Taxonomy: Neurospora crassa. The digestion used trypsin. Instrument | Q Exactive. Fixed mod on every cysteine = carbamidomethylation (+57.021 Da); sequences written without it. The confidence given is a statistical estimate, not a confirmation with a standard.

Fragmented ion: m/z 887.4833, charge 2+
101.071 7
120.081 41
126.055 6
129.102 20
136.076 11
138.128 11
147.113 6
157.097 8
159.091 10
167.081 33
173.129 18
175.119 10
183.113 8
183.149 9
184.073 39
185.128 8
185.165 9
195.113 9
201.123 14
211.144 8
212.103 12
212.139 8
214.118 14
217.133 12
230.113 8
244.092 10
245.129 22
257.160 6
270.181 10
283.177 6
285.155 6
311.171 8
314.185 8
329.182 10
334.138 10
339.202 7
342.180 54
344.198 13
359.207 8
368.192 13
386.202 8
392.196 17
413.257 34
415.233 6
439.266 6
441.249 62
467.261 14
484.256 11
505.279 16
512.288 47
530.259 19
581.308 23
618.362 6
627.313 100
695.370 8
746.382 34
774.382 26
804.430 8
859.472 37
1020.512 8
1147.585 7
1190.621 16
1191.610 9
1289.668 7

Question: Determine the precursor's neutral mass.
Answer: With 1.00728 as the proton mass, (m/z − 1.00728) × 2 = 1772.952 Da.

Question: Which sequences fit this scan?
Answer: GVGATVVGLTDWLLGGMK, 99%

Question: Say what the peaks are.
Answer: 147.113 y1; 392.196 y4; 505.279 y5; 618.362 y6; 1020.512 y9; 1190.621 y11; 157.097 b2; 214.118 b3; 285.155 b4; 386.202 b5; 368.192 b5-H2O; 467.261 b6-H2O; 129.102 a2; 257.160 a4; 159.091 Imm-W

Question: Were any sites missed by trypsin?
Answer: No site was missed.

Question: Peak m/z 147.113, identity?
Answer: m/z: 147.113 | Ion: y1 | Description: the last residue (K), charge 1+

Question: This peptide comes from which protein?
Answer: Chromosome transmission fidelity protein 4 (NCU08476, F5HGU3), residues 328 to 345.